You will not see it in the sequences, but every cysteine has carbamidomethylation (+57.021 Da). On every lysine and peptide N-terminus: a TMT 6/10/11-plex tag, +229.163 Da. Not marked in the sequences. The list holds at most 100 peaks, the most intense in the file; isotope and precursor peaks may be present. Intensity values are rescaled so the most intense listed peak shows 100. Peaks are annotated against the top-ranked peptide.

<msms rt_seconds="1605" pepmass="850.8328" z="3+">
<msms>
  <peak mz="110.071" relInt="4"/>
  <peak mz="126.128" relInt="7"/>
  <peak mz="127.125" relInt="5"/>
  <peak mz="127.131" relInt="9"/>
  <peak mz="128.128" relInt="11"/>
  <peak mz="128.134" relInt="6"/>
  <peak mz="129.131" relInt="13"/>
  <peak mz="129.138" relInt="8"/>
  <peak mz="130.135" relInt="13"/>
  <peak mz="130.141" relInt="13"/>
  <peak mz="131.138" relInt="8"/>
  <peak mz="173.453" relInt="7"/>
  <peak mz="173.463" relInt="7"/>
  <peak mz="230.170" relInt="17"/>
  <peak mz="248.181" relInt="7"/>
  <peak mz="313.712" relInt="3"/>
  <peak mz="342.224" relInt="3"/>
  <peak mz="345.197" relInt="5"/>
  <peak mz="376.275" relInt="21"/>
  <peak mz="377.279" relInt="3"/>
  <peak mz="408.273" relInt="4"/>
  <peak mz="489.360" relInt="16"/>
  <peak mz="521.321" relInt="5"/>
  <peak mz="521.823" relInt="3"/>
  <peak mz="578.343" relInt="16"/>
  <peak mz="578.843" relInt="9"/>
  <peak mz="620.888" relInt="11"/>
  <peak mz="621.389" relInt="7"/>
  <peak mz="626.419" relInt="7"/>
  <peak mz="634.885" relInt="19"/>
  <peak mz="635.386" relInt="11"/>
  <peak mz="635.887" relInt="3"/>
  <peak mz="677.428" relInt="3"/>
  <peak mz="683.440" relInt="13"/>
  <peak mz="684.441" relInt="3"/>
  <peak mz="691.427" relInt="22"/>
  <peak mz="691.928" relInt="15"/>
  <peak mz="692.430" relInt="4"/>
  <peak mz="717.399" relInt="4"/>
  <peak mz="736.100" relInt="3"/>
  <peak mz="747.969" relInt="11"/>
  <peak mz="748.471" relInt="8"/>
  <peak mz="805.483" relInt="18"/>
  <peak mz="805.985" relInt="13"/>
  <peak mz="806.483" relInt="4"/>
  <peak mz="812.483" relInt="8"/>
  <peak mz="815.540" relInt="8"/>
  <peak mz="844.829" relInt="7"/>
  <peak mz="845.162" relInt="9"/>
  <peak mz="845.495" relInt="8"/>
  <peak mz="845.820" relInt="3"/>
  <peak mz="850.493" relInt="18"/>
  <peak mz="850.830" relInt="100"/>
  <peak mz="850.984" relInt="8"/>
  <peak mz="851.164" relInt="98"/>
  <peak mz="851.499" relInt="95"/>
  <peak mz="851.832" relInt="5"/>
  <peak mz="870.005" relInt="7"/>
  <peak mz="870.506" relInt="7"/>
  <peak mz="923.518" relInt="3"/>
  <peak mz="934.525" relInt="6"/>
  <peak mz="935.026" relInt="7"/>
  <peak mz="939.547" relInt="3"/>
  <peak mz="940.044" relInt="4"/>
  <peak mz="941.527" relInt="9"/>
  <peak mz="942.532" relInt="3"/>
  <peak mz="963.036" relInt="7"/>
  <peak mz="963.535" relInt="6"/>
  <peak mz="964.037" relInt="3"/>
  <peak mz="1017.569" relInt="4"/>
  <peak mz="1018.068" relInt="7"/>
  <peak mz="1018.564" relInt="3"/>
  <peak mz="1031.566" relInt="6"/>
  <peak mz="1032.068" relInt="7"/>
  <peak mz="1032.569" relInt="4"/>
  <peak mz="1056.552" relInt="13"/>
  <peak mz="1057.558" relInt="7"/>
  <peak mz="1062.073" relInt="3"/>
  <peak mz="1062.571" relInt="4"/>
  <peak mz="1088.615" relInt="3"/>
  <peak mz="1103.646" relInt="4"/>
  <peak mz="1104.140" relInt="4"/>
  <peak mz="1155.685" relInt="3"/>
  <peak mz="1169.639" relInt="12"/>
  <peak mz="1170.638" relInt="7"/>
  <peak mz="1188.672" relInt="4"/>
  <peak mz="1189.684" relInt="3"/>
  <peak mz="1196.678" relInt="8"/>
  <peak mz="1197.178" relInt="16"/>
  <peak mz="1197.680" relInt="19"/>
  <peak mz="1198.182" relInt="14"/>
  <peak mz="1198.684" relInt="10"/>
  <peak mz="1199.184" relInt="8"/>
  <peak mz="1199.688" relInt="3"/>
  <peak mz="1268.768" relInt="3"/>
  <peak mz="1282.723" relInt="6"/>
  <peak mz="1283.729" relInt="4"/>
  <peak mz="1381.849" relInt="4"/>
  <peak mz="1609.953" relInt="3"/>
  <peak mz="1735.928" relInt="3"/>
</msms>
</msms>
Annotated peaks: 376.275 (y1); 489.360 (y2); 626.419 (y3); 313.712 (y3^2); 683.440 (y4); 342.224 (y4^2); 812.483 (y5); 941.527 (y6); 1056.552 (y7); 1169.639 (y8); 1282.723 (y9); 1735.928 (y13); 1103.646 (y15^2); 736.100 (y15^3); 345.197 (b1); 815.540 (b3); 408.273 (b3^2); 521.321 (b5^2); 1155.685 (b6); 578.343 (b6^2); 1268.768 (b7); 634.885 (b7^2); 1381.849 (b8); 691.427 (b8^2); 747.969 (b9^2); 1609.953 (b10); 805.483 (b10^2); 870.005 (b11^2); 934.525 (b12^2); 963.036 (b13^2); 1031.566 (b14^2); 923.518 (y6-18); 844.829 (precursor-18^3); 850.830 (precursor^3); 110.071 (imm H); 230.170 (intact tag); 126.128 (reporter ion); 127.125 (reporter ion); 127.131 (reporter ion); 128.128 (reporter ion); 128.134 (reporter ion); 129.131 (reporter ion); 129.138 (reporter ion); 130.135 (reporter ion); 130.141 (reporter ion); 131.138 (reporter ion); 377.279 (y1 M+1); 521.823 (b5^2 M+1); 578.843 (b6^2 M+1); 635.386 (b7^2 M+1); 635.887 (b7^2 M+2); 684.441 (y4 M+1); 691.928 (b8^2 M+1); 692.430 (b8^2 M+2); 748.471 (b9^2 M+1); 805.985 (b10^2 M+1); 806.483 (b10^2 M+2); 845.162 (precursor-18^3 M+1); 845.495 (precursor-18^3 M+2); 851.164 (precursor^3 M+1); 851.499 (precursor^3 M+2); 851.832 (precursor^3 M+3); 870.506 (b11^2 M+1); 935.026 (b12^2 M+1); 942.532 (y6 M+1); 963.535 (b13^2 M+1); 964.037 (b13^2 M+2); 1032.068 (b14^2 M+1); 1032.569 (b14^2 M+2); 1057.558 (y7 M+1); 1104.140 (y15^2 M+1); 1170.638 (y8 M+1); 1283.729 (y9 M+1)
Peptide call: DLKPENILLDEEGHIK
Confidence in the match: almost certain, 99%
Mods: only the fixed ones | Molecular formula: C106[13C]12H195N24[15N]3O34 | Precursor mass error: +3.6 ppm | Bonds covered: 13 of 15 | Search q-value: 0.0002 | Order not shown by the fragments: L2-K3, P4-E5

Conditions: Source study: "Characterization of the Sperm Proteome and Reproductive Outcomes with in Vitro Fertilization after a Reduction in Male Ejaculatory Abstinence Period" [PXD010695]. Derived from Homo sapiens. Sample conditions: material: sperm from semen; clinical group: normal. Peptides were produced with trypsin as the protease. Fragment spectra were generated by HCD and measured on Orbitrap Fusion.